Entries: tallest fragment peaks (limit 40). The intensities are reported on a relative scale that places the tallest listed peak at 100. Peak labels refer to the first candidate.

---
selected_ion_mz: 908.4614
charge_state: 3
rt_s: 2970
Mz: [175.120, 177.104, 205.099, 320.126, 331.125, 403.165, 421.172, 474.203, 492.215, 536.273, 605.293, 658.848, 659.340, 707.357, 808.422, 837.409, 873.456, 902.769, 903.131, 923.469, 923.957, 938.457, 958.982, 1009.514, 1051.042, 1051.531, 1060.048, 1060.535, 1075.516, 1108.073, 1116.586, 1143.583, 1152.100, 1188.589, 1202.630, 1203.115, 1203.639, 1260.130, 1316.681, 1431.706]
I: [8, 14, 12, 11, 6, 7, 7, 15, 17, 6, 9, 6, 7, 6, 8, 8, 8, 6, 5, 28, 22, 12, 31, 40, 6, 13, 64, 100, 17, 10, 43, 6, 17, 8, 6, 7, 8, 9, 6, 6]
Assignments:
175.120 y1 +R
536.273 y4 +SHH
837.409 y7 +TAE
938.457 y8 +T
1075.516 y9 +H
1188.589 y10 +L
1316.681 y11 +K
658.848 y11^2
1431.706 y12 +D
808.422 y14^2 +AL
923.469 y16^2 +TE
958.982 y17^2 +A
1009.514 y18^2 +T
1060.048 y19^2 +T
1116.586 y20^2 +L
1152.100 y21^2 +A
1202.630 y22^2 +T
1260.130 y23^2 +D
205.099 b2 +GF
320.126 b3 +D
421.172 b4 +T
492.215 b5 +A
605.293 b6 +L
707.357 y12-H2O^2
1051.042 y19-H2O^2
1051.531 y19-NH3^2
1108.073 y20-NH3^2
1143.583 y21-NH3^2
403.165 b4-H2O
474.203 b5-H2O
177.104 a2
902.769 precursor-NH3^3
Proposed peptide: GFDTALTTATEALDKLHTTAESHHR
Est. probability: 90%
Molecular formula: C116H183N35O41; Error: +11.5 ppm; Explained intensity: 74%; Cleavages seen: 17 of 24; Measured neutral mass: 2722.362 Da

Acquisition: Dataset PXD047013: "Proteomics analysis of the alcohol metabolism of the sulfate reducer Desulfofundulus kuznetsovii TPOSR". Sampled organism(s): Desulfofundulus sp. TPOSR. Experimental condition: strain: TPOSR (DSM 110707); genome: GCF_011393055.1; material: cells; treatment: lactate (20 mM) as electron donor; time: mid-exponential phase. Enzyme: trypsin. Instrument: Orbitrap Exploris 480, HCD.